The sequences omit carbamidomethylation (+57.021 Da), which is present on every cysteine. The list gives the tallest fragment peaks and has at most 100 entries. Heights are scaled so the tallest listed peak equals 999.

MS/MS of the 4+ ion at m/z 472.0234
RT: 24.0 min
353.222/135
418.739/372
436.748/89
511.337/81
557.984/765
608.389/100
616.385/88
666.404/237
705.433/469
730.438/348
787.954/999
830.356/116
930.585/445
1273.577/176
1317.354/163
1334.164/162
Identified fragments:
* 608.389 = y6
* 705.433 = y7 +P
* 353.222 = y7²⁺
* 930.585 = y9 +PK
* 666.404 = y13²⁺
* 730.438 = y15²⁺ +GA
* 787.954 = y16²⁺ +D
* 557.984 = y17³⁺ +P
First choice: AAAPDGATATKPKPPPIGPK
Match confidence: very likely
Also possible: none
Mods: none | Formula: C85H141N23O25 | Bonds covered: 7 of 19 | Measured neutral mass: 1884.064 Da | Cleavage: one end was not made by the enzyme

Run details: This sample is of Arabidopsis thaliana origin. Proteins were digested with trypsin. The data come from Q Exactive.